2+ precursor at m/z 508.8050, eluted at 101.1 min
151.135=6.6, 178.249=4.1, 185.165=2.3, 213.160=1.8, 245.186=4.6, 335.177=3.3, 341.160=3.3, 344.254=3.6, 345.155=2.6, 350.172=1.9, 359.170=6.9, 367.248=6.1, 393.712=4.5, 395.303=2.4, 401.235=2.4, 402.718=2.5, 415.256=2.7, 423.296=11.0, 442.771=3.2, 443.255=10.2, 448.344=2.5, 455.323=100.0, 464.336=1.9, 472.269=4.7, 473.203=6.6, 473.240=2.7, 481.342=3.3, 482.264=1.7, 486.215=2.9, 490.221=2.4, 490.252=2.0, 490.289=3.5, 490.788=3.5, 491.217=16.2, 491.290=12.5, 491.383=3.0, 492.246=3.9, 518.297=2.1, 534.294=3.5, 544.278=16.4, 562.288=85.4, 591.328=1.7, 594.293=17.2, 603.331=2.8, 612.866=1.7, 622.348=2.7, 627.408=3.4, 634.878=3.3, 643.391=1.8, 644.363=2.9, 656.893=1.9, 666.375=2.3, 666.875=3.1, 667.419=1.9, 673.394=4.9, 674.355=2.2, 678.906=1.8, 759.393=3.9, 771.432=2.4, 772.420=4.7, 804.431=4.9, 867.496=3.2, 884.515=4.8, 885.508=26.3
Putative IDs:
* VFDSIPLLI (confidence 0.65)
* LVDSFLPLL (confidence 0.25)
Fragment matches for the first candidate: 245.186 = y_2 +LI | 455.323 = y_4 +PL | 562.288 = b_5 | 772.420 = b_7 +PL | 885.508 = b_8 +L | 544.278 = b_5-H2O | 867.496 = b_8-H2O | 534.294 = a_5

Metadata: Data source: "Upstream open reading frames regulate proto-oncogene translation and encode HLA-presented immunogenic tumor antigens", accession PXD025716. The sample is from Homo sapiens. Conditions of this sample: material: CD34-enriched hematopoietic progenitor cells from mobilized blood; clinical group: benign (no hematological malignancy); extract: HLA class I peptides (W6/32 immunoaffinity); method: nano-LC-MS/MS, Orbitrap Fusion Lumos, CID, positive. Digestion enzyme: none used. Fragment ions were generated by CID.